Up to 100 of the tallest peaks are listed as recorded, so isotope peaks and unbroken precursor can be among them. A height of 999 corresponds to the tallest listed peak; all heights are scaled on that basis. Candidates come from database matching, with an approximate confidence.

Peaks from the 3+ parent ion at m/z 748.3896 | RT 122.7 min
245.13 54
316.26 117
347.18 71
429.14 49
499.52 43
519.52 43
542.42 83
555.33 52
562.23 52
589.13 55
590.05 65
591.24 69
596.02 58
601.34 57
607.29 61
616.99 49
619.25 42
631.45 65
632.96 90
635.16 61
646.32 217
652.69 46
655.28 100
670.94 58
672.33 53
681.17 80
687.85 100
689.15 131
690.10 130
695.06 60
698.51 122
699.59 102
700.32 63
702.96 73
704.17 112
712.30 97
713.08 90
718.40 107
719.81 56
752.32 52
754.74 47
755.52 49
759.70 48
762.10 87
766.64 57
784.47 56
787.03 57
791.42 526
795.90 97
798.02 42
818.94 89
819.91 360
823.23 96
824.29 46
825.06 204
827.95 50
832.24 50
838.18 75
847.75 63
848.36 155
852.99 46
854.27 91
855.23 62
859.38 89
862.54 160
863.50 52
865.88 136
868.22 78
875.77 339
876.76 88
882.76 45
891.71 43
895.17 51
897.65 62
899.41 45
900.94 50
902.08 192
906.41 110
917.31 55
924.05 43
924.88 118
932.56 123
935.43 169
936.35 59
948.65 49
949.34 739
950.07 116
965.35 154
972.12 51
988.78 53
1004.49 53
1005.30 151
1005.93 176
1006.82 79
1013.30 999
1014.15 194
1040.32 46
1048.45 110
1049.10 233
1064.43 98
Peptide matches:
* DINEVDHTIASLSLKLFQAE (secure)
Molecular formula: C99H159N25O34; Theoretical neutral mass: 2242.1481 Da; Precursor error: -0.5 ppm; Bond coverage: 6 of 19; Protein match: Actin cytoskeleton-regulatory complex protein pan1 (pan1, Q10172); Species: Schizosaccharomyces pombe
Assignments: y3 347.18 | b12²⁺ 655.28 | b13²⁺ 698.51 | b15²⁺ 818.94 | b16²⁺ 875.77 | b17²⁺ 949.34 | b18²⁺ 1013.30

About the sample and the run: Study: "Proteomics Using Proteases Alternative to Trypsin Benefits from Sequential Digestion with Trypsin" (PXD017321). Material from Schizosaccharomyces pombe OY26 was analysed. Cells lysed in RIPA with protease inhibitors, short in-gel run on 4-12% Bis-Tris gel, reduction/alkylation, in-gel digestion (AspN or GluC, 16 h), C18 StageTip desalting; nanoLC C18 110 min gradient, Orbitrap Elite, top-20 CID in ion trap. The digesting enzyme was Asp-N. The measurements used LTQ Orbitrap Elite as the mass spectrometer and CID for fragmentation. MS2 resolution: low (0.5 m/z tolerance).